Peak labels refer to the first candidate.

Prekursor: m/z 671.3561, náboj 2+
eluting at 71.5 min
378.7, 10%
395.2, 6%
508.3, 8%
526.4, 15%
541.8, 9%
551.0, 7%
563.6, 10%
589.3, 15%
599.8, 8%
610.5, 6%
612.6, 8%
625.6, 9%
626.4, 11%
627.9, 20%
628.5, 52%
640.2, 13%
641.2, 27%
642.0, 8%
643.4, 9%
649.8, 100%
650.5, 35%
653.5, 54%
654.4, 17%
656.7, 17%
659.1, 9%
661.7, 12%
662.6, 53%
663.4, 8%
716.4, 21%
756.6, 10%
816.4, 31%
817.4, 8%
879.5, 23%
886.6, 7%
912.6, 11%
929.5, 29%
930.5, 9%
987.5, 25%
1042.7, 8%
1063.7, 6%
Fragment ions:
ion	m/z
y5	653.5
y6	816.4
y7	929.5
y8	1042.7
b5	526.4
y7-NH3	912.6
b4-H2O	395.2
b5-H2O	508.3
prec-H2O^2+	662.6
y5 M+1	654.4
y6 M+1	817.4
y7 M+1	930.5
Candidates, best first:
1) TPTILYYK[Carbamyl]DGK, 30%
2) TPTILYYKDGK[Carbamyl], 5%
Too few site-determining ions to place the modification firmly.
Precursor neutral mass: 1340.698 Da

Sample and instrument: The sample analysed here came from Bacillus subtilis subsp. subtilis str. 168. Sample details: strain: 168 trp+; material: cells; extract: Lys-C digest; method: LTQ Orbitrap Elite, CID. Fragmentation mode: CID. Expect fragment mass errors of up to 0.5 m/z.